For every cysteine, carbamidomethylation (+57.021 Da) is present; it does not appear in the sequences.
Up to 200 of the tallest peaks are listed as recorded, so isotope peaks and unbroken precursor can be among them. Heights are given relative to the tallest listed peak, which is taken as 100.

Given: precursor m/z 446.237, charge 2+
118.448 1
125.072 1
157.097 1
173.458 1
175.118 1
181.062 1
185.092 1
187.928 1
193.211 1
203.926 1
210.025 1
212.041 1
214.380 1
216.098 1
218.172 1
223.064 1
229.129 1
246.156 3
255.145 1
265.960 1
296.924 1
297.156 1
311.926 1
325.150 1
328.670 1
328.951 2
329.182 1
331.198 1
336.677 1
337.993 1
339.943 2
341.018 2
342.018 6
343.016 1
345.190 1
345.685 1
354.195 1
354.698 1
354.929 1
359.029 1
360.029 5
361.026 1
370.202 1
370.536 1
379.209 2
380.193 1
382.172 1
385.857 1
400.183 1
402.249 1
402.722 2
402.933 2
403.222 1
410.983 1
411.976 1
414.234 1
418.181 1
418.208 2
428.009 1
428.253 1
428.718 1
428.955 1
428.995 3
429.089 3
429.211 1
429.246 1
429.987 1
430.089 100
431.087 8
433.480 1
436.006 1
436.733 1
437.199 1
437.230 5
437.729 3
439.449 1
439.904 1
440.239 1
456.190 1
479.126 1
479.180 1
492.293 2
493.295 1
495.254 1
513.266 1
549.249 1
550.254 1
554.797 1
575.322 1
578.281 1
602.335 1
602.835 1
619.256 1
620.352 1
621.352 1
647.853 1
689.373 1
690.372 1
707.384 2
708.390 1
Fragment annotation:
157.097 a2
175.118 y1
185.092 b2
345.190 y6-H2O++
345.685 y6-NH3++
354.195 y6++
354.698 y6++ iso1
379.209 y3
382.172 b4-H2O
400.183 b4
402.722 y7++
403.222 y7++ iso1
437.230 p-H2O++
437.729 p-H2O++ iso1
492.293 y4
493.295 y4 iso1
495.254 b5-H2O
513.266 b5
620.352 y5
621.352 y5 iso1
689.373 y6-H2O
690.372 y6-H2O iso1
707.384 y6
708.390 y6 iso1
Peptide candidates:
1. SPSQLGFR, highly likely
Intensity explained: 14%
Cleavages seen: 6 of 7
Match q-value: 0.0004
Species: Staphylococcus aureus

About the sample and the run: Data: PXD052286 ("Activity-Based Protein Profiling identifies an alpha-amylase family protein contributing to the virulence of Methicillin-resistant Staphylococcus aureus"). Sample source (organism): Staphylococcus aureus. Proteolytic enzyme: trypsin. The fragmentation method was CID, and the measurements were made on LTQ Orbitrap.